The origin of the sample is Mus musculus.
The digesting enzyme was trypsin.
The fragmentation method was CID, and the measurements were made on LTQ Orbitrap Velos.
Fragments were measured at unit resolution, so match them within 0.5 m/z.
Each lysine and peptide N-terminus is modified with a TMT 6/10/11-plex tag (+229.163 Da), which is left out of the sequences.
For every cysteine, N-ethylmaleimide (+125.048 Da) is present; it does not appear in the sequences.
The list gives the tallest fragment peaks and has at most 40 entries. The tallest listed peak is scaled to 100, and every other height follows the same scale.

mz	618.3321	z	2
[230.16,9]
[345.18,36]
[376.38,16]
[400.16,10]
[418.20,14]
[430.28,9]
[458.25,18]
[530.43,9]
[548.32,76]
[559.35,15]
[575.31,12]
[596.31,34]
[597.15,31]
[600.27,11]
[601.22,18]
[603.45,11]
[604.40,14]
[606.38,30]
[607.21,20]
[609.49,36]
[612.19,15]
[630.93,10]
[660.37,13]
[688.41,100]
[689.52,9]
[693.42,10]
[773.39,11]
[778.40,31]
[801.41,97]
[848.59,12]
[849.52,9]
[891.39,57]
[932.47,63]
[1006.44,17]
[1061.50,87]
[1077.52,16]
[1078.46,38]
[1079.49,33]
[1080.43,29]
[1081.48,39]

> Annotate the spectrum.
548.32 -> y4 | 778.40 -> y6 +TE | 891.39 -> y7 +I | 345.18 -> b1 +D | 458.25 -> b2 +I | 559.35 -> b3 +T | 688.41 -> b4 +E | 801.41 -> b5 +I | 932.47 -> b6 +M | 1061.50 -> b7 +E | 418.20 -> y3-NH3 | 430.28 -> a2 | 660.37 -> a4 or y5-NH3 | 609.49 -> parent-H2O 2+ | 689.52 -> b4 isotope

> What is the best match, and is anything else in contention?
DITEIMER
Chance of being right: 99%

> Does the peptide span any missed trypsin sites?
No, none.